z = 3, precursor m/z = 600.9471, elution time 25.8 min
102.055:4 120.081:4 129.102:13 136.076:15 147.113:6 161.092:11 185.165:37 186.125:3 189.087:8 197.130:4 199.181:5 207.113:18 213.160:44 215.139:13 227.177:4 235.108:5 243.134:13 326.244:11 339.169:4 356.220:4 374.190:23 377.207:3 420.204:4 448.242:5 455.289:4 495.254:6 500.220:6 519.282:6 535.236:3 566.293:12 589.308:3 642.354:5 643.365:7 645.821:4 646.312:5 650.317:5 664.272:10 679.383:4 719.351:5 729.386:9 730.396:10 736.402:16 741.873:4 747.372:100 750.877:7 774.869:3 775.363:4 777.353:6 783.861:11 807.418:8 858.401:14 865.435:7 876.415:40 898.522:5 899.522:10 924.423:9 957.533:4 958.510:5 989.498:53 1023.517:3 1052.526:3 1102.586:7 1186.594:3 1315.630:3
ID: AYEEQQKFIEDNMR
ID confidence: 0.99
Alternatives: none close
Modified residues: none | Elemental formula: C77H117N21O27S | Theoretical neutral mass: 1799.8148 Da | Precursor error: +2.6 ppm | Cleavages seen: 8 of 13 | From protein: Probable ATP-binding protein YbiT (Celly_0554, F0RAJ6) | Precursor neutral mass: 1799.819 Da
Ion assignments: {"imm(E)": 102.055, "imm(F)": 120.081, "imm(Y)": 136.076, "a2": 207.113, "b2": 235.108, "y3": 420.204, "y4": 535.236, "y10-H2O 2+": 645.821, "y10-NH3 2+": 646.312, "y5": 664.272, "y11 2+": 719.351, "y12-H2O 2+": 774.869, "y12-NH3 2+": 775.363, "y6": 777.353, "y12 2+": 783.861, "y7": 924.423, "y8": 1052.526}
Another precursor seems to contribute: TSLGKEYGTEGLANSFK (3+, m/z 601.31): y1 147.113, b2 189.087, y4 495.254, y5 566.293, y6 679.383, y7 736.402, y10 1023.517

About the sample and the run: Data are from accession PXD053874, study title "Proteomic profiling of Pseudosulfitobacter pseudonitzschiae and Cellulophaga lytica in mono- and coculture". Species in the dataset: Cellulophaga lytica and Pseudosulfitobacter pseudonitzschiae. Cells harvested from RMAR agar plates, lysed in SDS/DTT buffer by sonication, digested using protein aggregation capture on microparticles; nano-LC (nLC1000) Orbitrap Exploris 480 data-dependent MS/MS, label-free quantification with MaxQuant. Proteins were subjected to digestion with trypsin. Recorded with HCD fragmentation (instrument: Orbitrap Exploris 480).